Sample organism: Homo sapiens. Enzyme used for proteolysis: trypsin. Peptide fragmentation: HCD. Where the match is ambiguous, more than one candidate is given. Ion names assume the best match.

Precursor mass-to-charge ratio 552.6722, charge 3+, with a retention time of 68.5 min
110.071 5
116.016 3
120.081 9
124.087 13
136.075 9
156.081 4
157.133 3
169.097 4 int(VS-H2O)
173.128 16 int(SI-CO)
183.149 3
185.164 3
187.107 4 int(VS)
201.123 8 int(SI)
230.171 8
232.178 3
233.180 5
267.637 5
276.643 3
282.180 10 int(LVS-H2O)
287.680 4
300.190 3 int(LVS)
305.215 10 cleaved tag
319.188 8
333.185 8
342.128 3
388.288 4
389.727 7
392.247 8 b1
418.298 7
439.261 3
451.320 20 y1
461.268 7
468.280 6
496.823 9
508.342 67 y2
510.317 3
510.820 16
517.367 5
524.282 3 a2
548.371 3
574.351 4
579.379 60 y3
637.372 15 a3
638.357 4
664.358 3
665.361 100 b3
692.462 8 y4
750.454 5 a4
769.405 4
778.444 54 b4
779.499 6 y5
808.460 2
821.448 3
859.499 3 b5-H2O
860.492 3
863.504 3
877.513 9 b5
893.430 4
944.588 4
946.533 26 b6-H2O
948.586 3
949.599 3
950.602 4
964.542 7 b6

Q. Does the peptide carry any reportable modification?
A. Yes. The peptide carries the following: a TMTpro tag on the N-terminus, carbamidomethylation on C2 and a TMTpro tag on K10.

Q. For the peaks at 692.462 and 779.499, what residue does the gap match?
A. Between the peaks lies a gap of 87.037, matching serine (S), for which the residue mass is 87.032.

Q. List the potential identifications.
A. {"[TMTpro]-SC[Carbamidomethyl]ILVSIAGK[TMTpro]": 0.99}